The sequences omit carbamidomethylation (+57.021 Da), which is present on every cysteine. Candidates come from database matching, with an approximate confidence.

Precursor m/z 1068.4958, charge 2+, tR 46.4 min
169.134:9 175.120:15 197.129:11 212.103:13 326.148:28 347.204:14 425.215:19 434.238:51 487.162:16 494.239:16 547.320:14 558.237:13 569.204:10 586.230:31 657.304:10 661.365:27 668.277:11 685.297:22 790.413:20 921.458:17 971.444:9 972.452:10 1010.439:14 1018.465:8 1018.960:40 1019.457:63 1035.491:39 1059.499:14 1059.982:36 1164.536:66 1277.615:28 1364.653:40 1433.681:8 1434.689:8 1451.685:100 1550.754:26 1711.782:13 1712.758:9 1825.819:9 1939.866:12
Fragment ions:
ion	m/z
a2	169.134
y1	175.120
b2	197.129
PN internal	212.103
y3	347.204
y4	434.238
PNN[Deamidated]C internal	487.162
y5	547.320
a5	558.237
b5-NH3	569.204
b5	586.230
a6	657.304
y6	661.365
b6-NH3	668.277
b6	685.297
y7	790.413
y8	921.458
b9	972.452
y18-NH3(2+)	1010.439
y9-NH3	1018.465
y18(2+)	1018.960
y18(2+) 13C	1019.457
y9	1035.491
parent-H2O(2+)	1059.499
parent-NH3(2+)	1059.982
y10	1164.536
y11	1277.615
y12	1364.653
y13-H2O	1433.681
y13-H2O 13C	1434.689
y13	1451.685
y14	1550.754
y16	1825.819
y17	1939.866
Call: VPNN[Deamidated]CVSSIENMENISTAR
Confidence: leaning, 70%
Alternative assignments: VPN[Deamidated]NCVSSIENMENISTAR, doubtful, 25%
Positional isomers that this scan does not fully resolve.
Observed mass: 2134.977 Da

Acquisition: The sample was prepared from Homo sapiens. Cleavage enzyme: trypsin. Fragmented using HCD.